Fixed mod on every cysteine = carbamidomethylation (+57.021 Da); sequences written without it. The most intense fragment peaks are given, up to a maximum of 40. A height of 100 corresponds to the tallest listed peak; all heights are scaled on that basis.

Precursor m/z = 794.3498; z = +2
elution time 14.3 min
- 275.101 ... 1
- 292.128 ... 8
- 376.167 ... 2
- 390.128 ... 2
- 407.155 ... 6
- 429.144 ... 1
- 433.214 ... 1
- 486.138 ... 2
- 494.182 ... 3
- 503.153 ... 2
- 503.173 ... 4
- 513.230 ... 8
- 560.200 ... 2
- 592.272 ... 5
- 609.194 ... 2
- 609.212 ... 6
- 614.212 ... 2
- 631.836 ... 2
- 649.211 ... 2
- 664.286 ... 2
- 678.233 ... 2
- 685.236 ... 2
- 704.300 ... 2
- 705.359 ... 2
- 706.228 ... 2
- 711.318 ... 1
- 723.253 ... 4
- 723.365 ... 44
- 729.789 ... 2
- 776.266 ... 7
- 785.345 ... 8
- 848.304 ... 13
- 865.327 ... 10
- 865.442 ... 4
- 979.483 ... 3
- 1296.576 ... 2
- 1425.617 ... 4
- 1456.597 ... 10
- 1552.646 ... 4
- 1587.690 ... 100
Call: YQDSDNAAPLHDEL
Assignment confidence: confident, 99%
Precursor mass error: +0.1 ppm; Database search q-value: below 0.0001; Observed mass: 1586.685 Da; Order not shown by the fragments: Y1-Q2, P9-L10
Peak annotations: b2-NH3 (275.101), b2 (292.128), y3 (376.167), b3-NH3 (390.128), b3 (407.155), b4 (494.182), y4 (513.230), int PLHDE (592.272), b5 (609.212), b12++ (664.286), y13-NH3++ (704.300), y6-H2O (705.359), b6-NH3 (706.228), b6 (723.253), y6 (723.365), parent-H2O++ (785.345), b8-NH3 (848.304), b8 (865.327), y8 (865.442), y9 (979.483), y12 (1296.576), b13 (1456.597), parent (1587.690)

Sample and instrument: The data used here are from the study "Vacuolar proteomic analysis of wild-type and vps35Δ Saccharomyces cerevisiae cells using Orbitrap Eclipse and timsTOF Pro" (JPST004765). Sample: Saccharomyces cerevisiae. Recorded for this sample: strain: BY4741; material: isolated vacuoles; genotype: wild type; time: stationary phase. Digestion of the proteins employed trypsin.